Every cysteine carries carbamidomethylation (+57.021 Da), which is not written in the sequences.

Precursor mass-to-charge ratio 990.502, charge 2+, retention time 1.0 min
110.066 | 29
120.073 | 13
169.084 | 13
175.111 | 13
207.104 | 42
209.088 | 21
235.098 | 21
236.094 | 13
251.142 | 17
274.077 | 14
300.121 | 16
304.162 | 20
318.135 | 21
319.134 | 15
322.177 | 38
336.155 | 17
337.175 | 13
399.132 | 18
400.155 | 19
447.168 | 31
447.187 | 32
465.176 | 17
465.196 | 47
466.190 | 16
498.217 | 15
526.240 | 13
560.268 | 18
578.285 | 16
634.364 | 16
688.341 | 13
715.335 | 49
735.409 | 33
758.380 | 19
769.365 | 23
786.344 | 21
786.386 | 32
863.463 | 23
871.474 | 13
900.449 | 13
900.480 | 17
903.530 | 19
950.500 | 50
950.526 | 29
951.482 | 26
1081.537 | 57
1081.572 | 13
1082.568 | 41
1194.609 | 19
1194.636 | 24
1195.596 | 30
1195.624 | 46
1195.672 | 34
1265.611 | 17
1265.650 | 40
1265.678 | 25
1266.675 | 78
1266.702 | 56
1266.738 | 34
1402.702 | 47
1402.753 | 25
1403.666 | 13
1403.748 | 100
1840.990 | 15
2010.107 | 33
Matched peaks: y_5 = 634.364, y_6 +T = 735.409, y_7 +Q = 863.463, y_8 +S = 950.500, y_9 +M = 1081.537, y_10 +L = 1194.636, y_11 +A = 1265.678, y_12 +H = 1402.702, b_3 +SFT = 336.155, b_4 +E = 465.196, b_5 +I = 578.285, b_6 +H = 715.335, b_7 +A = 786.386, b_4-H2O = 447.187, b_5-H2O = 560.268, a_7 = 758.380
Best hit: SFTEIHALMSQTAQLFR, 50% or SFTEIHALMSQTAQIFR, 50%
Measured neutral mass: 1978.989 Da

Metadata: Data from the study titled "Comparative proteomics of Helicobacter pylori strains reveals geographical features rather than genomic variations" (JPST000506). The sample: organism: Helicobacter pylori. Cleavage enzyme: trypsin.